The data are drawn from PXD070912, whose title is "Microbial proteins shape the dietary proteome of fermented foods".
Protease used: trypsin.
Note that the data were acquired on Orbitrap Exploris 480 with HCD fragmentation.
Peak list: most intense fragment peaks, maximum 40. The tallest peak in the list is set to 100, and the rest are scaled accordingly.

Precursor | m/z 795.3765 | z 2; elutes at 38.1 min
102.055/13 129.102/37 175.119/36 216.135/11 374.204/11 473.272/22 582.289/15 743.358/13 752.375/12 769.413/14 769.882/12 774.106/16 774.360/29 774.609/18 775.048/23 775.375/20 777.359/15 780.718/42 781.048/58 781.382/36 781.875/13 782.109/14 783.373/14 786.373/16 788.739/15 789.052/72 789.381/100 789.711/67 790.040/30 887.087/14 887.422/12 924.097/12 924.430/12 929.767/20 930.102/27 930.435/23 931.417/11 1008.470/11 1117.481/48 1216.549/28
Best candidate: TGSKVGEYADYGSQK
Estimated confidence: 0.90
Modifications: none; Chemical formula: C68H104N18O26; Calculated monoisotopic mass: 1588.7369 Da; Precursor mass error: +1.0 ppm; Intensity explained: 21%; Bond coverage: 4 of 14; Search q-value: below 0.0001; Observed mass: 1588.738 Da; Residues the ladder does not order: T1-K4, G6-E7, Y8-D10, Y11-K15
Peak labels:
m/z 582.29: y5+
m/z 931.42: y8+
m/z 1117.48: y10+
m/z 1216.55: y11+
m/z 374.20: b4+
m/z 473.27: b5+
m/z 1008.47: b10+
m/z 129.10: y1-H2O+
m/z 786.37: p-H2O++
m/z 102.06: imm. E